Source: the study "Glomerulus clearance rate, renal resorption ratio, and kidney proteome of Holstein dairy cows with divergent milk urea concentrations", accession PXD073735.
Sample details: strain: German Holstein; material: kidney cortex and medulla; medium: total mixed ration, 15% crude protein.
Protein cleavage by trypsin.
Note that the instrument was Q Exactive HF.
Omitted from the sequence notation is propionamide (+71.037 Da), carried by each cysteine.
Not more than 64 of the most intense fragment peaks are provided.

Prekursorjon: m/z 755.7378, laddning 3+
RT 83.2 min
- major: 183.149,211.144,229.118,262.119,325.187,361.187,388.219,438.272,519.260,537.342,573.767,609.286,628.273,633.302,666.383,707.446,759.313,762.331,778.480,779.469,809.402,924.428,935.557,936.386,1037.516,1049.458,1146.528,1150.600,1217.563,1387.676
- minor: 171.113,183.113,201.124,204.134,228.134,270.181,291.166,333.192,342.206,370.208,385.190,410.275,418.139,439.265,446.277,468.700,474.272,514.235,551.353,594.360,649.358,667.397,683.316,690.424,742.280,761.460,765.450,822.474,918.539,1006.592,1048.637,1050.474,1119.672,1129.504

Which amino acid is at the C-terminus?
Lysine (K).

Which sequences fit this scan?
LDLPINIVGLAPLCENMPSGK
Confidence: 99%
Other candidates: nothing close

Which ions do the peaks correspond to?
internal GL at 171.113, internal LP-CO at 183.149, a2+ at 201.124, y2+ at 204.134, internal LP at 211.144, internal IN at 228.134, b2+ at 229.118, internal IVG at 270.181, y3+ at 291.166, internal PIN at 325.187, b3+ at 342.206, y4-H2O+ at 370.208, internal PLC at 385.190, y4+ at 388.219, internal CEN at 418.139, internal LPIN at 438.272, y8++ at 468.700, internal PLCE at 514.235, y5+ at 519.260, internal PINIV at 537.342, y10++ at 573.767, internal PINIVG at 594.360, y11++ at 609.286, internal PLCEN at 628.273, y6+ at 633.302, b6-NH3+ at 649.358, b6+ at 666.383, internal PLCENM at 759.313, b7-H2O+ at 761.460, b7+ at 779.469, b9-NH3+ at 918.539, b9+ at 935.557, y8+ at 936.386, b10+ at 1048.637, b11+ at 1119.672, y10-NH3+ at 1129.504, y10+ at 1146.528, y11+ at 1217.563, y13+ at 1387.676
Likely interfering peptide: GGFVLLDGETFEVK, charge 2, m/z 755.89; its peaks: b3+ at 262.119, b4+ at 361.187, b5+ at 474.272, y7+ at 809.402, y8+ at 924.428, y9+ at 1037.516, y10+ at 1150.600